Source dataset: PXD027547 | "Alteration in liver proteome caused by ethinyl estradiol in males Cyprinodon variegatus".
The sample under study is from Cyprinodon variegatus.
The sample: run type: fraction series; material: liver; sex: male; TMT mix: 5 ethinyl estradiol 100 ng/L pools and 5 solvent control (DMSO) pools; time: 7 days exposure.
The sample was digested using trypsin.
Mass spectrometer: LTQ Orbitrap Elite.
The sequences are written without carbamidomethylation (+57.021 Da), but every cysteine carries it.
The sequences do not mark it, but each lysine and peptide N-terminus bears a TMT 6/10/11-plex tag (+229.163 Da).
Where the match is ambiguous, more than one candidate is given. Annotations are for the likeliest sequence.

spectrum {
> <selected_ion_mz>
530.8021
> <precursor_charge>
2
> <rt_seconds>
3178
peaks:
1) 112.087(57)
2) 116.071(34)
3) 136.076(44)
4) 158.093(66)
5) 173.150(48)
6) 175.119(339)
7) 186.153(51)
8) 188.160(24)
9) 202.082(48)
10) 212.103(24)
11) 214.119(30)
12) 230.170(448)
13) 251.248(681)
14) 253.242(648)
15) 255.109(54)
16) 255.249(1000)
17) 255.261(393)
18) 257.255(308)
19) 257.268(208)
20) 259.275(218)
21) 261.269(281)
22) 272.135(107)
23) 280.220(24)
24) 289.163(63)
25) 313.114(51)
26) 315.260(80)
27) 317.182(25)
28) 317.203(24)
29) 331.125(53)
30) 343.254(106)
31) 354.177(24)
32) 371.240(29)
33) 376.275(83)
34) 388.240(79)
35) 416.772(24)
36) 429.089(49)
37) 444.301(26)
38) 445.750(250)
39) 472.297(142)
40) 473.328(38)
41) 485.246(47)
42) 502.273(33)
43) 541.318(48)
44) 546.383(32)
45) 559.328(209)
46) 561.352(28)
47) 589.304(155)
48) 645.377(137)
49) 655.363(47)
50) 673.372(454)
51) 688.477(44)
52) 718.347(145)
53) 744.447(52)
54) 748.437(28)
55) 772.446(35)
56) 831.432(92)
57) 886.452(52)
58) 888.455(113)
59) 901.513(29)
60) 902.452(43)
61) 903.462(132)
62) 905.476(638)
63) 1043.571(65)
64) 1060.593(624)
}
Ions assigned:
- y1, 175.12
- y2, 289.16
- y4, 502.27
- y5, 589.30
- y6, 718.35
- b1, 343.25
- b2, 472.30
- b3, 559.33
- b4, 673.37
- b5, 772.45
- y1-NH3, 158.09
- y2-NH3, 272.14
- y4-NH3, 485.25
- b3-H2O, 541.32
- b4-H2O, 655.36
- a1, 315.26
- a2, 444.30
- a4, 645.38
- a5, 744.45
- precursor, 1060.59
- internal ESN-H2O, 313.11
- internal ESN, 331.13
- imm R-NH3, 112.09
- cleaved tag, 230.17
Best candidate: LESNVNR - 0.99
Modified residues: only the fixed ones
Molecular formula: C41[13C]4H78N13[15N]O15
Calculated mass: 1059.5876 Da
Precursor mass error: +2.0 ppm
Explained intensity: 37%
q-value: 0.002
Protein match: Apolipoprotein Eb (A0A3Q2DAB1)
Location: 101-107
Species: Cyprinodon variegatus
Measured neutral mass: 1059.590 Da
Order not shown by the fragments: none